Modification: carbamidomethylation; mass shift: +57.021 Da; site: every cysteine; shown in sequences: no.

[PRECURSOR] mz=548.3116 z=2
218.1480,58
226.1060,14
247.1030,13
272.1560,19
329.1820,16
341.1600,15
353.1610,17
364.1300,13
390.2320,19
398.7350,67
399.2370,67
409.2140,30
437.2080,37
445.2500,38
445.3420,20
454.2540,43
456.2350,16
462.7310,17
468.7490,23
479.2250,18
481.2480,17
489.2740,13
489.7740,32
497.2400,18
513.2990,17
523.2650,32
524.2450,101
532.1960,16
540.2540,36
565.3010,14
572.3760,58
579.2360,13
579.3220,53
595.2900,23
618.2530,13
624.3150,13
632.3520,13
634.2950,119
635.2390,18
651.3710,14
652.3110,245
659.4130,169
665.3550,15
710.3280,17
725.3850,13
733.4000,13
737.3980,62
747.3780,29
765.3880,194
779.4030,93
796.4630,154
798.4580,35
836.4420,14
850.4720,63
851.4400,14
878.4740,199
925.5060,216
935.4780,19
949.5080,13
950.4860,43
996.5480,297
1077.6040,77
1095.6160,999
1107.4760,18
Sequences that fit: {"VAEHSQIIAK": 0.99}
PTMs: none | Chemical formula: C48H82N14O15 | Mass error: +0.2 ppm | Explained intensity: 76% | Cleavages seen: 9 of 9 | From protein: L-arabinose isomerase (araA, A5FKW3) | Protein's organism: Flavobacterium johnsoniae | Order not shown by the fragments: none
Annotation:
1095.6160: precursor+
996.5480: y9+
652.3110: b6+
925.5060: y8+
878.4740: b8+
765.3880: b7+
659.4130: y6+
796.4630: y7+
634.2950: b6-H2O+
524.2450: b5+
399.2370: y7++ isotope
398.7350: y7++
850.4720: a8+
218.1480: y2+
572.3760: y5+
454.2540: y8-H2O++
437.2080: b4+
489.7740: y9-H2O++
747.3780: b7-H2O+
272.1560: a3+
329.1820: internal SQI
949.5080: b9+

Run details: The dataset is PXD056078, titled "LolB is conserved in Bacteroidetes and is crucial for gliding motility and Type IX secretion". Sampled organism(s): Flavobacterium johnsoniae. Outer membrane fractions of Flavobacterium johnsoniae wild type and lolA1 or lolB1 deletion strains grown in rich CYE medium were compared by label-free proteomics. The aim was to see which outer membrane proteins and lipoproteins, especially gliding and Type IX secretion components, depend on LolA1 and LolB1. Digestion enzyme: trypsin. MS/MS acquired on timsTOF Pro.